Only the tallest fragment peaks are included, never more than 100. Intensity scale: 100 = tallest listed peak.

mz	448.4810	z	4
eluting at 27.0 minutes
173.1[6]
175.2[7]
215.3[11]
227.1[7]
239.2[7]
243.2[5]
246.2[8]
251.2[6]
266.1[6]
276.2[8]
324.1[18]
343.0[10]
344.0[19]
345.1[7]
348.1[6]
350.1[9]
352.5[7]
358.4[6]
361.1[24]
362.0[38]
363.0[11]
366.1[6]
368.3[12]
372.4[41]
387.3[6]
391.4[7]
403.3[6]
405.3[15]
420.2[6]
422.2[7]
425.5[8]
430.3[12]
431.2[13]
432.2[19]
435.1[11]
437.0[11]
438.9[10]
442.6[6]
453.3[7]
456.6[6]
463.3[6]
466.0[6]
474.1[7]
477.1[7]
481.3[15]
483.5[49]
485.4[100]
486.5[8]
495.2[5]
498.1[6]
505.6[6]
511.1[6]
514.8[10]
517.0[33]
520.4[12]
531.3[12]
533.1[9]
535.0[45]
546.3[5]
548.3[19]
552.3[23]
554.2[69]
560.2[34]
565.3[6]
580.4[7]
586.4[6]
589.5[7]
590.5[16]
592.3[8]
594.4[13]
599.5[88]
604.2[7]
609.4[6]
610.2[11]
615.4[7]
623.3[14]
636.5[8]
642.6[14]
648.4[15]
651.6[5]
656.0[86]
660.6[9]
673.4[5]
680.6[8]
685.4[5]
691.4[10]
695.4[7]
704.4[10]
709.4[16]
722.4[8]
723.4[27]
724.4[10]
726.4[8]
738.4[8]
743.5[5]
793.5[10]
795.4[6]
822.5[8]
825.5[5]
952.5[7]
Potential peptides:
1. LETHIEVPEPDREAR 0.99
Modifications: none
Elemental formula: C76H123N23O27
Theoretical neutral mass: 1789.8959 Da
Mass error: -0.5 ppm
Share of listed intensity explained: 48%
Interpreted peaks: 175.2 y1 | 215.3 a2 | 243.2 b2 | 246.2 y2 | 324.1 y8 3+ or y5 2+ | 362.0 b6 2+ | 372.4 y6 2+ | 437.0 y7 2+ | 463.3 b4-H2O | 481.3 b4 | 483.5 y12 3+ | 485.4 y8 2+ | 517.0 y13 3+ | 531.3 y4 | 535.0 y9 2+ | 560.2 y14 3+ | 594.4 b5 | 599.5 y10 2+ | 656.0 y11 2+ | 709.4 b12 2+ | 723.4 b6 | 726.4 y6-NH3 | 743.5 y6 | 822.5 b7

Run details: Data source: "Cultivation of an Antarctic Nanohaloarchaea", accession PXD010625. Recorded for this sample: run type: fraction series; organism: Candidatus Nanohaloarchaeum antarcticus with Halorubrum lacusprofundi (enrichment co-culture); material: cells (whole cell protein extract); extract: SDS-PAGE gel slice, in-gel trypsin digest; fraction: gel slice 95-175 kDa. The digest was prepared with trypsin. Run on Orbitrap Fusion Lumos. MS2 resolution: low (0.5 m/z tolerance).